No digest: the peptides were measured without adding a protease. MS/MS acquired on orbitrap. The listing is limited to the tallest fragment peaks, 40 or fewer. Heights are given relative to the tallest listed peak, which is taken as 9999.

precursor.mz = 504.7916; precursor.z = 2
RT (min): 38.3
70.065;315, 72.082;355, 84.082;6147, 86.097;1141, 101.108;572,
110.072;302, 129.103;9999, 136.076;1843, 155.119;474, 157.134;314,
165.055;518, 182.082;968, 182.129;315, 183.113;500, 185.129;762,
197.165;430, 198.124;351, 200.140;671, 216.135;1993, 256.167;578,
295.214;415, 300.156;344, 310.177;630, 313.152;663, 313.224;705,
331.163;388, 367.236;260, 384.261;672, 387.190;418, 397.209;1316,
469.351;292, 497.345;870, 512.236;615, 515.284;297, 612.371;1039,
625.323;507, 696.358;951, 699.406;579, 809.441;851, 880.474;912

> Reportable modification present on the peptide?
No, none.

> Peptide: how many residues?
9 residues in total.

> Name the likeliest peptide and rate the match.
KAIAIDSKY [99%]

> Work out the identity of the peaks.
182.082 [y1]; 310.177 [y2]; 397.209 [y3]; 512.236 [y4]; 625.323 [y5]; 696.358 [y6]; 809.441 [y7]; 880.474 [y8]; 200.140 [b2]; 313.224 [b3]; 384.261 [b4]; 497.345 [b5]; 612.371 [b6]; 699.406 [b7]; 182.129 [b2-H2O]; 183.113 [b2-NH3]; 295.214 [b3-H2O]; 367.236 [b4-NH3]; 101.108 [a1]; 469.351 [a5]; 256.167 [int AIA]; 300.156 [int AID]; 313.152 [int DSK-H2O]; 331.163 [int DSK]; 387.190 [int AIDS]; 84.082 [K-NH3 immonium]; 86.097 [L/I immonium]; 136.076 [Y immonium]

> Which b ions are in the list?
b2, b3, b4, b5, b6 and b7.

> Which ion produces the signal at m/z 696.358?
m/z: 696.358 | Ion: y6 | Description: the last 6 residues (AIDSKY), charge 1+